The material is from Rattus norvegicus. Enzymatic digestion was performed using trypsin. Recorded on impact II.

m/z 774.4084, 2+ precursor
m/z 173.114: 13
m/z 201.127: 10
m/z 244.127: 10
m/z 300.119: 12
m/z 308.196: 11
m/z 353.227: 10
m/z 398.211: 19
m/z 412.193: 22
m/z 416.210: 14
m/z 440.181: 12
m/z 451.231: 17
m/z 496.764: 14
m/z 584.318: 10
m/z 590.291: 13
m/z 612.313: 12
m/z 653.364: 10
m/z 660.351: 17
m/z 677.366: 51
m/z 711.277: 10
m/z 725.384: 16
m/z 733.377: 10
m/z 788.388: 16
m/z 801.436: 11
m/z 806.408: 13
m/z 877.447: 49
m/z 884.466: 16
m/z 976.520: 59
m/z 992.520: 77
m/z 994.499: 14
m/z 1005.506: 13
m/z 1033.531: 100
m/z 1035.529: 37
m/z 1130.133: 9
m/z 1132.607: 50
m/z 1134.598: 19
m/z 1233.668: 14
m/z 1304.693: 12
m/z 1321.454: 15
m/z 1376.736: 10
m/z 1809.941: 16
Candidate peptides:
1) ATAATVGVAEPYLER	99%
Formula: C68H110N18O23; Calculated monoisotopic mass: 1546.7991 Da; Intensity explained: 50%; Bonds covered: 8 of 14; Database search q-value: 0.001; Source protein: Cartilage intermediate layer protein 2 (Cilp2, D3ZE05); Organism: Rattus norvegicus; Residues the ladder does not order: A1-A3, P11-R15
Fragment ions:
b3: 244.127
b5-H2O: 398.211
b5: 416.210
b8-H2O: 653.364
y5-NH3: 660.351
y5: 677.366
y6-H2O: 788.388
y6: 806.408
y7: 877.447
y8: 976.520
y9: 1033.531
y10: 1132.607
y11: 1233.668
y12: 1304.693